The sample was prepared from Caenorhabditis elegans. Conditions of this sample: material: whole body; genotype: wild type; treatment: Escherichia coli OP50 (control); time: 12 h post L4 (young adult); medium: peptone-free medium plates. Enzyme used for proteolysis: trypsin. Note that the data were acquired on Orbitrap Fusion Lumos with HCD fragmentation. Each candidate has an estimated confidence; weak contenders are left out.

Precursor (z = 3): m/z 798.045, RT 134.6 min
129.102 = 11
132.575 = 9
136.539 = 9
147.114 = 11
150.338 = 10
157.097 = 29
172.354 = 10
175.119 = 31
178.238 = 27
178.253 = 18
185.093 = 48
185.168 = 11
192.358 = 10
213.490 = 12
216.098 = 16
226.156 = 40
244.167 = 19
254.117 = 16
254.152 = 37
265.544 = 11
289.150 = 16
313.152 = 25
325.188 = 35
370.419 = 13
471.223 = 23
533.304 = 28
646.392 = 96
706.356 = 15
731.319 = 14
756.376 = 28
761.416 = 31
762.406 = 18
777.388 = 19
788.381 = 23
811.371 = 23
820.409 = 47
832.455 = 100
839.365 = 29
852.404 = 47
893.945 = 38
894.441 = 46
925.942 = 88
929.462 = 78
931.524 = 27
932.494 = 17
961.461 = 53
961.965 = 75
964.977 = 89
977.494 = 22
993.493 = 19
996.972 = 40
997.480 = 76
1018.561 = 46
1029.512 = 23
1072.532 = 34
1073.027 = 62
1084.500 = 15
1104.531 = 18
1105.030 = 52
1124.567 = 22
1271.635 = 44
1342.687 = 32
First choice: no reliable match
Measured neutral mass: 2391.113 Da